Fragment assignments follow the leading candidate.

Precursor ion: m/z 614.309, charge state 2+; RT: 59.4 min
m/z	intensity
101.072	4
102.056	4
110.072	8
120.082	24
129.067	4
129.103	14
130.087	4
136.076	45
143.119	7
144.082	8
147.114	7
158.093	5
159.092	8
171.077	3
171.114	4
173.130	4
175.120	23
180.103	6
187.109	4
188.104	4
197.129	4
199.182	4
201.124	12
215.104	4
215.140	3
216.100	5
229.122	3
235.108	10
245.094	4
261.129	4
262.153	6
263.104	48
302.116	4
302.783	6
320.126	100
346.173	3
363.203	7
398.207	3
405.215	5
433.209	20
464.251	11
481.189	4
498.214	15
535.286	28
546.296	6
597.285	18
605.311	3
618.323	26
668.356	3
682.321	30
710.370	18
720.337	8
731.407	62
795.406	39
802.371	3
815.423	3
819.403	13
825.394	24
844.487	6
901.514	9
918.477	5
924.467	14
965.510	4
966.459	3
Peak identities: 175.12 y1, 262.15 y2, 363.20 y3, 464.25 y4, 535.29 y5, 682.32 y6, 795.41 y7, 398.21 y7(2+), 965.51 y9, 263.10 b2, 320.13 b3, 433.21 b4, 546.30 b5, 966.46 b9, 158.09 y1-NH3, 346.17 y3-NH3, 618.32 y6-CH4SO, 731.41 y7-CH4SO, 901.51 y9-CH4SO, 245.09 b2-H2O, 302.12 b3-H2O, 235.11 a2, 405.22 a4, 143.12 internal GI-CO, 171.11 internal GI, 261.13 internal LM[Oxidation], 136.08 imm. Y
Likeliest peptide: [Formyl]-AYGILM[Oxidation]ATTSR, probability 80%

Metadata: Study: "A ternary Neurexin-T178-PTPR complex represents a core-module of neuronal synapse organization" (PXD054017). The study's record names Mus musculus and Rattus norvegicus. Proteolytic enzyme: trypsin. Fragmentation type: HCD.